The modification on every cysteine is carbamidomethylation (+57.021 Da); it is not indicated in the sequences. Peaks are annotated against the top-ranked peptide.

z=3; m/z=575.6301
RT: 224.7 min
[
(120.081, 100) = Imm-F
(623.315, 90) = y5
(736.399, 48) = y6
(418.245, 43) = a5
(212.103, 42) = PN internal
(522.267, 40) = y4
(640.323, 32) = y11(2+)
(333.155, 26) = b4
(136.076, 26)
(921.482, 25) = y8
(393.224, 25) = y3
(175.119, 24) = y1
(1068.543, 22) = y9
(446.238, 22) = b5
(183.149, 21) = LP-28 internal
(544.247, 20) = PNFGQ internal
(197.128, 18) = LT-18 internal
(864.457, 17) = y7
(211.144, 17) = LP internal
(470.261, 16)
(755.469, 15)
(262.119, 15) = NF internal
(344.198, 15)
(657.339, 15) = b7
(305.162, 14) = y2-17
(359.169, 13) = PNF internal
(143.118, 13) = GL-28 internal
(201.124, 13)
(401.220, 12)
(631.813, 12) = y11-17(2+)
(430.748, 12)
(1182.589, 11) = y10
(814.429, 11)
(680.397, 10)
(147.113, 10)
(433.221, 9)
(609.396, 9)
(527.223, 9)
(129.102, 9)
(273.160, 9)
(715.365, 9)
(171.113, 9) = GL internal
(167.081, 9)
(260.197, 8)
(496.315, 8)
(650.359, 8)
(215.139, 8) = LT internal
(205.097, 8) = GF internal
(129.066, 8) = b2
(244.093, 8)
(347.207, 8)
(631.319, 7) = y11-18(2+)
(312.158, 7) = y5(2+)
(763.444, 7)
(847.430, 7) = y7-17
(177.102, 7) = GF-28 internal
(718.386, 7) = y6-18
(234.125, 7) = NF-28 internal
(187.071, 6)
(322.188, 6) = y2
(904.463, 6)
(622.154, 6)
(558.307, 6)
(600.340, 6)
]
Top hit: AGFGLPNFGQLTEAFR, probability 0.99
PTMs: none; Formula: C80H117N21O22; Calculated monoisotopic mass: 1723.8682 Da; Backbone bonds with an ion: 13 of 15; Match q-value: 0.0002; Precursor neutral mass: 1723.868 Da; Stretches of unproven order: A1-G2, F3-G4

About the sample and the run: Proteolytic enzyme: trypsin. For these measurements the instrument was Q Exactive and fragmentation was done by HCD.